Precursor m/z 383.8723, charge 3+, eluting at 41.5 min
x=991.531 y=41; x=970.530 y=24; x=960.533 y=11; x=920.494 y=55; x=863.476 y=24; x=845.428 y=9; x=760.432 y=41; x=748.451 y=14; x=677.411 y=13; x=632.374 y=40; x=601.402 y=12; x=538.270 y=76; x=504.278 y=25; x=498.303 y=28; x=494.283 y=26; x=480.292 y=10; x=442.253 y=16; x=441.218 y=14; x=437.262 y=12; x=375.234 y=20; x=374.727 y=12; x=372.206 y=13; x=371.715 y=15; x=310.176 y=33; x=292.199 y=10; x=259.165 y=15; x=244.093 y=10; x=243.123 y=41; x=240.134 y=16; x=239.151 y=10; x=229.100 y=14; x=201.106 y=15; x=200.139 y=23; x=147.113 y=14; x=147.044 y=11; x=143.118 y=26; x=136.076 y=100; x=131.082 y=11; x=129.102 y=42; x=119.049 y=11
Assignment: GTAGDALRFNK - 99%
Molecular formula: C49H80N16O16
Theoretical neutral mass: 1148.5938 Da
Share of listed intensity explained: 25%
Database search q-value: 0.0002
Protein match: Fibroleukin (FGL2, Q14314)
Residues: 337-347
Precursor neutral mass: 1148.595 Da
Residues whose order the peaks leave open: G1-T2, L7-F9
Ion assignments: 129.102 y1-H2O, 131.082 y2++, 147.113 y1, 244.093 int(AGD), 374.727 y6++, 677.411 y5, 748.451 y6, 863.476 y7, 920.494 y8, 991.531 y9

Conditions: The biological material was derived from Homo sapiens. Recorded for this sample: material: primary tumor tissue (colon); clinical group: gastrointestinal stromal tumor; extract: HLA class I peptides (W6/32 immunoprecipitation). Was there a digestion step? No, the peptides were measured without protease treatment. The instrument used was Orbitrap Ascend.